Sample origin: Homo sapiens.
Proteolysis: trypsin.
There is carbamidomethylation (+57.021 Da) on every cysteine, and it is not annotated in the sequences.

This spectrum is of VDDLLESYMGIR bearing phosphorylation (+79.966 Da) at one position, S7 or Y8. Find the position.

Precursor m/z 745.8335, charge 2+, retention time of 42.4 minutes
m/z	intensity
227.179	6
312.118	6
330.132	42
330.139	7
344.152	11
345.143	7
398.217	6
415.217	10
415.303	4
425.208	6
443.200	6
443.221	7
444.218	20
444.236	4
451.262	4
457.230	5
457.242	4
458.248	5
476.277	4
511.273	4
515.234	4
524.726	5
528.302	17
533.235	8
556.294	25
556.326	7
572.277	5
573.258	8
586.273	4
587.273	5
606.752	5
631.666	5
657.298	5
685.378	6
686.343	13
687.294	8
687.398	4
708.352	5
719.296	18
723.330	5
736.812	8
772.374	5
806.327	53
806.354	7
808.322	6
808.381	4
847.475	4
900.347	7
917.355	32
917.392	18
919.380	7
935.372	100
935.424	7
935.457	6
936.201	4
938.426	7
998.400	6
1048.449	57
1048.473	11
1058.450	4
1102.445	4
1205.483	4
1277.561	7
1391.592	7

The peptide is VDDLLESY(ph)MGIR; the site is Y8. Putting the modification on Y8 matches y5 at 719.296 and b7 at 772.374; putting it on S7 does not.

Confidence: 99%
Fragment matches: b3-H2O (312.118), b3 (330.132), a4 (415.217), b4-H2O (425.208), b4 (443.221), internal-DDLL (457.230), y8²⁺ (524.726), a5 (528.302), b5 (556.294), y9-H2O²⁺ (572.277), y11-H2O²⁺ (687.294), y5 (719.296), b7 (772.374), y6 (806.327), y7-H2O (917.355), y7 (935.372), y8 (1048.449), y11 (1391.592)